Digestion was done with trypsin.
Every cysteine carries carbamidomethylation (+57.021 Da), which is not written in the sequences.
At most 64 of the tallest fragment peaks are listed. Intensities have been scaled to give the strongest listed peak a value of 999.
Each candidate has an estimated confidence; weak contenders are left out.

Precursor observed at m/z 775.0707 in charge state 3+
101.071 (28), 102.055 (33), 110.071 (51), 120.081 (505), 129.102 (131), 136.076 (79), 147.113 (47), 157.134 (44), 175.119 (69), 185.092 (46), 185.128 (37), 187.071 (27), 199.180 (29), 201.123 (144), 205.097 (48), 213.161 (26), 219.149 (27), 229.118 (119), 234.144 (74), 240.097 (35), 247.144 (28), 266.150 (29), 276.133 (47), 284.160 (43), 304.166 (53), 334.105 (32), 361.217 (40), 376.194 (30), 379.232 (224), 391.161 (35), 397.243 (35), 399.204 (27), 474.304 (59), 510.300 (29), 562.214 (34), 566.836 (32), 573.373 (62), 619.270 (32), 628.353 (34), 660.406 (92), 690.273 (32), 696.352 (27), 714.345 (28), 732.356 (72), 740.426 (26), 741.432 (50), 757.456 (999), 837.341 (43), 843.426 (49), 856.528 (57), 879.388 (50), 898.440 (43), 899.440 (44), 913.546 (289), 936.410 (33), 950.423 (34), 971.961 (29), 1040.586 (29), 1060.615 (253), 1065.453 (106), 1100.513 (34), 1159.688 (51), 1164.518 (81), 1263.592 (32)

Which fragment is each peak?
imm Q 101.071, imm F 120.081, y1 175.119, int PS 185.092, int AD 187.071, a2 201.123, int FG 205.097, int VI 213.161, int VF-28 219.149, b2 229.118, int VF 247.144, int VPS-18 266.150, int FQ 276.133, int VPS 284.160, int VFG 304.166, int M[Oxidation]AD 334.105, y3 361.217, y7^2 379.232, int FQD 391.161, int PSVI 397.243, y4 474.304, y5 573.373, b5 619.270, y6 660.406, b6-18 714.345, b6 732.356, y7-17 740.426, y7 757.456, y8 856.528, b7 879.388, y9 913.546, b8 950.423, y10 1060.615, b9 1065.453, y11 1159.688, b10 1164.518, b11 1263.592

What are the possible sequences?
DLFQDLM[Oxidation]ADVVFGVPSVIVSR
Probability: 0.99
Probable co-eluting peptide: KTPMGIILDALEQQEDNINKFADYISK, 4+, precursor 774.40. Ions: y1 147.113, y2 234.144, b6 628.353, y6 696.352, b7 741.432, y7 843.426, b10 1040.586